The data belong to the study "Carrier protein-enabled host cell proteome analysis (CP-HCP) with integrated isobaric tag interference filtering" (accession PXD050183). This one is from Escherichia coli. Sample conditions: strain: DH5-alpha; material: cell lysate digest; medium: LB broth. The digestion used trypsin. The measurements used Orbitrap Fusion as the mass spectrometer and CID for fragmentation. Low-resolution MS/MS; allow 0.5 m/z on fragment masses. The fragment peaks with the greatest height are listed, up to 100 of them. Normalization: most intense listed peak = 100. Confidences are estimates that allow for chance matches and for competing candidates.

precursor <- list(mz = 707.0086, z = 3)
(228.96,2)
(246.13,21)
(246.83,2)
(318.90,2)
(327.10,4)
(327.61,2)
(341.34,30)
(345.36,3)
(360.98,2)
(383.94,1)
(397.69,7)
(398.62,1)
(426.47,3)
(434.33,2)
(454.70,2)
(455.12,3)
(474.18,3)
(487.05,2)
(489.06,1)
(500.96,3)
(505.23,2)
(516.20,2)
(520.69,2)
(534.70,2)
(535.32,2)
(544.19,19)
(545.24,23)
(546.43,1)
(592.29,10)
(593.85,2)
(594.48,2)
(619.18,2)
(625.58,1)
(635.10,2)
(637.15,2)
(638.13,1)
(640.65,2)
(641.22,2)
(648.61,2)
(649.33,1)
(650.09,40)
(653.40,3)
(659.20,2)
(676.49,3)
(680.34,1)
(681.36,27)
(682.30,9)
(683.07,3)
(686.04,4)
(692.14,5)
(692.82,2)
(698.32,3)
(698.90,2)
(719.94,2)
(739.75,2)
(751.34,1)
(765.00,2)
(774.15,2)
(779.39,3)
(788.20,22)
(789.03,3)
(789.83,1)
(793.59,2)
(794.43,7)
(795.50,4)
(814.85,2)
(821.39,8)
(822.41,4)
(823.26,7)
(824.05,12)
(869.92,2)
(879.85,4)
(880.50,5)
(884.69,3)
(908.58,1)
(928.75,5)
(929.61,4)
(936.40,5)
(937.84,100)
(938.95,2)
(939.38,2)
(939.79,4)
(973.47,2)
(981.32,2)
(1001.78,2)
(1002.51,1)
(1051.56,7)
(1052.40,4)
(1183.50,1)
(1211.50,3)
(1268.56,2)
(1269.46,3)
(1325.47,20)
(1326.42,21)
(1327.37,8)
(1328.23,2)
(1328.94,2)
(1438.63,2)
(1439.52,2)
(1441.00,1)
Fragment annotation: y2 +AR 246.13, y4 +LD 474.18, y5 +A 545.24, y7 +LY 821.39, y8 +D 936.40, y10 +C[Carbamidomethyl]D 1211.50, y11 +G 1268.56, y12 +G 1325.47, y13++ +I 719.94, b3 +[TMT6plex]-DAQ 544.19, b4 +H 681.36, b4++ 341.34, b5 +I 794.43, b5++ 397.69, b7++ +GG 454.70, b8++ +C[Carbamidomethyl] 534.70, b10++ +DD 650.09, b14++ 879.85, b15++ +D 937.84, a3 516.20, b9++ or y16+++ 592.29, b12++ or y14++ 788.20, y5 13C 546.43, b4 13C 682.30, b5 13C 795.50, y7 13C 822.41, y12 13C 1326.42
Potential peptides:
  [TMT6plex]-DAQHIGGC[Carbamidomethyl]DDLYALDAR: almost certain, 99%
Elemental formula: C86[13C]4H140N25[15N]O31S | Calculated monoisotopic mass: 2118.0003 Da | Precursor mass error: +1.7 ppm | Intensity explained: 68% | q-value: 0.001 | Protein: Glutaredoxin 3 (grxC, P0AC64) | Location: 59-75 | Observed mass: 2118.004 Da | Stretches of unproven order: D1-Q3, L11-Y12, A16-R17